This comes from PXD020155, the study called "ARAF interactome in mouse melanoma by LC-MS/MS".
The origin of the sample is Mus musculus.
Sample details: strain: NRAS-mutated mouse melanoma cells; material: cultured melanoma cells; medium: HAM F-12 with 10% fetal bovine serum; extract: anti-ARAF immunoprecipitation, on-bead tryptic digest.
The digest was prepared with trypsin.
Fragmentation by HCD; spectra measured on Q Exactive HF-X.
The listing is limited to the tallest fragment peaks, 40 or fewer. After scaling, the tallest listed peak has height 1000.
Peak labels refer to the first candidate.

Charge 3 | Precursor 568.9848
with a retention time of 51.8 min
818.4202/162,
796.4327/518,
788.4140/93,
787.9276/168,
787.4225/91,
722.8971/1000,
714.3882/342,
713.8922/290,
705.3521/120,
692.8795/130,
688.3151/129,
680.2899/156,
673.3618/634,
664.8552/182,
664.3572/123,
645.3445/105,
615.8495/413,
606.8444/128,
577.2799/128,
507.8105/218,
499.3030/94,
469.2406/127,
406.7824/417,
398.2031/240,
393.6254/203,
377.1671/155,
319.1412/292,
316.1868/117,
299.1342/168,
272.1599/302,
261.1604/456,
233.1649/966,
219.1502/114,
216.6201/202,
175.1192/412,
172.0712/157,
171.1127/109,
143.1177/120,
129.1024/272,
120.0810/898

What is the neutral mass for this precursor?
1703.933 Da; that is (m/z − 1.00728) times 3.

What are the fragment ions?
175.12 -> y1+, 406.78 -> y6++, 507.81 -> y8++, 615.85 -> y10++, 673.36 -> y11++, 722.90 -> y12++, 796.43 -> y13++, 261.16 -> b2+, 499.30 -> y8-NH3++, 606.84 -> y10-H2O++, 664.36 -> y11-H2O++, 664.86 -> y11-NH3++, 713.89 -> y12-H2O++, 714.39 -> y12-NH3++, 787.42 -> y13-H2O++, 233.16 -> a2+, 120.08 -> imm. F, 787.93 -> y13-H2O++ isotope

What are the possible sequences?
1. IFVDTDSDIRLVRR, probability 0.99

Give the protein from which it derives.
Uridine-cytidine kinase-like 1 (Uckl1, Q91YL3), residues 224 to 237.